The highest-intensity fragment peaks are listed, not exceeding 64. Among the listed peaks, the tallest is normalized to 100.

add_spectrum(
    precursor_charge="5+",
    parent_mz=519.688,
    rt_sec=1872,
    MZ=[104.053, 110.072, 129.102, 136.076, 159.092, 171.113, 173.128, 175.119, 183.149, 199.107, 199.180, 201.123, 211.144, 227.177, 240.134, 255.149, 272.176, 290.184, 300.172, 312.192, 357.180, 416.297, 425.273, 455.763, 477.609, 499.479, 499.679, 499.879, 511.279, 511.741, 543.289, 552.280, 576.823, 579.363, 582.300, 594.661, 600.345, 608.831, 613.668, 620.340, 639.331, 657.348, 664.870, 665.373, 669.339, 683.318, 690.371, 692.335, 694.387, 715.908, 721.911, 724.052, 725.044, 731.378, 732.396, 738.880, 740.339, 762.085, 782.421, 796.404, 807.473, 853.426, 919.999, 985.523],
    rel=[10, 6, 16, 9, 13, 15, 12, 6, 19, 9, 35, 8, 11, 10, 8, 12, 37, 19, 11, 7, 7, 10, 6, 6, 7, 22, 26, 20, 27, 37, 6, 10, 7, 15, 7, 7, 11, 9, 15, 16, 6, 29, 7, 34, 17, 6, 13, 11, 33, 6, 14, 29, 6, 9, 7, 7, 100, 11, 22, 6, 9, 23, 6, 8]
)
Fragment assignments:
m/z 416.30: y3 +IRK
m/z 579.36: y4 +Y
m/z 290.18: y4(2+)
m/z 694.39: y5 +D
m/z 807.47: y6 +L
m/z 715.91: y12(2+)
m/z 477.61: y12(3+)
m/z 594.66: y15(3+) +HVD
m/z 920.00: y16(2+) +G
m/z 613.67: y16(3+)
m/z 985.52: y17(2+) +M
m/z 657.35: y17(3+)
m/z 690.37: y18(3+) +V
m/z 724.05: y19(3+) +T
m/z 499.48: y22(5+) +PII
m/z 199.11: b2 +TP
m/z 312.19: b3 +I
m/z 425.27: b4 +I
m/z 129.10: y1-18
m/z 171.11: a2
m/z 104.05: immonium M
m/z 110.07: immonium H
m/z 136.08: immonium Y
m/z 499.68: y22(5+)+i
m/z 499.88: y22(5+)+2i
ID: TPIITVMGHVDHGKTSLLDYIRK [secure, 99%]
Modifications: none
Formula: C116H192N32O33S
Calculated monoisotopic mass: 2593.4050 Da
Share of listed intensity explained: 37%
Bond coverage: 13 of 22
Species: Akkermansia muciniphila
Order not fixed by the main ion series: H9-D11, H12-L17, I21-K23
Apparently also in the isolation window: WLGMVYDR, charge 2, m/z 520.26; its peaks: y1 175.12, b2 300.17, y4 552.28, y5 683.32, y6 740.34, y7 853.43

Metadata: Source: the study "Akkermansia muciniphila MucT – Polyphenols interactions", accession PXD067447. The sample was obtained from Akkermansia muciniphila ATCC BAA-835. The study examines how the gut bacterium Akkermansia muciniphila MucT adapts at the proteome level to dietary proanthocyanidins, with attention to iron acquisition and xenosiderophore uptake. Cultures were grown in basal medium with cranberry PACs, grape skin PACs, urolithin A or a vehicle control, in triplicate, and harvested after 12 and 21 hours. Conditions of this sample: strain: MucT (ATCC BAA-835); material: cells; medium: basal medium; treatment: vehicle control; time: 21 h. Digestion of the proteins employed trypsin. The fragmentation method was HCD, and the measurements were made on Orbitrap Exploris 480.